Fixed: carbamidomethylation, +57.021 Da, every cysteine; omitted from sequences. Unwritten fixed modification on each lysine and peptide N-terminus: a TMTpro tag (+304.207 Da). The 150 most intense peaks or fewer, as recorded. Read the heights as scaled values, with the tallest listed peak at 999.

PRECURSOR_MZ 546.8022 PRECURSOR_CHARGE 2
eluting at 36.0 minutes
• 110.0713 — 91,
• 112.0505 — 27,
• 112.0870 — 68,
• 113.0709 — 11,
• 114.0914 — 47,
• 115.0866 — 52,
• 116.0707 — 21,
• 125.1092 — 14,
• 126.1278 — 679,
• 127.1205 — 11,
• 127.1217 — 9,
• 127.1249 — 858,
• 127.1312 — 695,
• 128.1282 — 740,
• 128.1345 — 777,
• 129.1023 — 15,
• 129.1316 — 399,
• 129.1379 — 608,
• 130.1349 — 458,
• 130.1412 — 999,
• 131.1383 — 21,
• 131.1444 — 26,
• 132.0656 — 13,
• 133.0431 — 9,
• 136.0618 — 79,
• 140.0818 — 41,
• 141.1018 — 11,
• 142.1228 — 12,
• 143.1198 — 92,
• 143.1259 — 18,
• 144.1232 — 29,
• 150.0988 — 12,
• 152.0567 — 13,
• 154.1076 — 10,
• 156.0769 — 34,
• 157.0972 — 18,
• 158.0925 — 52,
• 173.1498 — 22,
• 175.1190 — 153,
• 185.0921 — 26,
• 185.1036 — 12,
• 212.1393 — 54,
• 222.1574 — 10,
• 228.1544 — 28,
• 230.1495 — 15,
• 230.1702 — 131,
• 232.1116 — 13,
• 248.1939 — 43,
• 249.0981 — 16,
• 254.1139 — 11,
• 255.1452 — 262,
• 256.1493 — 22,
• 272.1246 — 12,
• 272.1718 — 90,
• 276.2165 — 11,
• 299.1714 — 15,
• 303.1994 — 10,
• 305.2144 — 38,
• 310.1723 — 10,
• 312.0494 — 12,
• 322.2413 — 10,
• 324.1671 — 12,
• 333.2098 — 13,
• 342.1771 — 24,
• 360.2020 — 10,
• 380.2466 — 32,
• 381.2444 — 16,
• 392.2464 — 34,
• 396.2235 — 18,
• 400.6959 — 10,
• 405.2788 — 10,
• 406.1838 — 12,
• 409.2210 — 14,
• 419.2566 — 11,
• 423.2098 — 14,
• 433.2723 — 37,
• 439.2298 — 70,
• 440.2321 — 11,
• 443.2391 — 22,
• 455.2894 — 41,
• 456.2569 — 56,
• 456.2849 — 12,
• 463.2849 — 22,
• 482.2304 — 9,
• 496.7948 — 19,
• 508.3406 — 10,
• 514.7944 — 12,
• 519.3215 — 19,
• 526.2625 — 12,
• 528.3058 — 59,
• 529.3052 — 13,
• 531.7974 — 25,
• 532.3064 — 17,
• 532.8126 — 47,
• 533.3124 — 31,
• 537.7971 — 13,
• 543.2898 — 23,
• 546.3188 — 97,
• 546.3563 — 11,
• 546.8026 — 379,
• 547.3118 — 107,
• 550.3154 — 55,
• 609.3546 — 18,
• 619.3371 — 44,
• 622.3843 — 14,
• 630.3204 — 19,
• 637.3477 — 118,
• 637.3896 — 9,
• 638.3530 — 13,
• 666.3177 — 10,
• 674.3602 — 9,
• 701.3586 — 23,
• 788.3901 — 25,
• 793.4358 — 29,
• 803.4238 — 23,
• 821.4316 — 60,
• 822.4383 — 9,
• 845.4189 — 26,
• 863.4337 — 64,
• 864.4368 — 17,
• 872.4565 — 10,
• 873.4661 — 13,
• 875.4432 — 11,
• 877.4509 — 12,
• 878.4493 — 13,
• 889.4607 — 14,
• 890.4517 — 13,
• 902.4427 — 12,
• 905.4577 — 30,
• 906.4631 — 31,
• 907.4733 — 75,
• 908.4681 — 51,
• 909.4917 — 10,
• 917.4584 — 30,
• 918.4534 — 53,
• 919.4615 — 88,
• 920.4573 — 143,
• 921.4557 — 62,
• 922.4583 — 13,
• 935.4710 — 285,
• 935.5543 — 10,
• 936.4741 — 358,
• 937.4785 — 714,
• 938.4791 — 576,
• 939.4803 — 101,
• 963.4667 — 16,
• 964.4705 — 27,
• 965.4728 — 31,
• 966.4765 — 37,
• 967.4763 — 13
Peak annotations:
y1	175.1190
y2	272.1718
y4	456.2569
y5	543.2898
y6	630.3204
y7	701.3586
b1	392.2464
b2	463.2849
b3	550.3154
b4	637.3477
b6	821.4316
y1-NH3	158.0925
y2-NH3	255.1452
y3-NH3	342.1771
y4-NH3	439.2298
y5-NH3	526.2625
b3-H2O	532.3064
b4-H2O	619.3371
b6-H2O	803.4238
a4	609.3546
a6	793.4358
precursor-H2O^2	537.7971
precursor^2	546.8026
internal-SSP-H2O	254.1139
internal-SSP	272.1246
imm R-NH3	112.0870
whole tag	305.2144
reporter	126.1278
reporter	127.1205
reporter	127.1217
reporter	127.1249
reporter	127.1312
reporter	128.1282
reporter	128.1345
reporter	129.1316
reporter	129.1379
reporter	130.1349
reporter	130.1412
reporter	131.1383
reporter	131.1444
y2-NH3+i	256.1493
y4-NH3+i	440.2321
b4+i	638.3530
b6+i	822.4383
Rank 1: SASSPSPR
Assignment confidence: almost certain, 99%
Mods: only the fixed ones
Molecular formula: C39[13C]7H78N12[15N]2O16
Mass error: +0.2 ppm
Intensity explained: 62%
Bonds covered: 6 of 7
Residues whose order the peaks leave open: P5-S6

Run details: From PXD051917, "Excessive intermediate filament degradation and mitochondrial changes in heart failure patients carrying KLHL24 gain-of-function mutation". Origin (species): Homo sapiens. Digestion: trypsin. Fragment spectra were generated by HCD and measured on Orbitrap Exploris 480.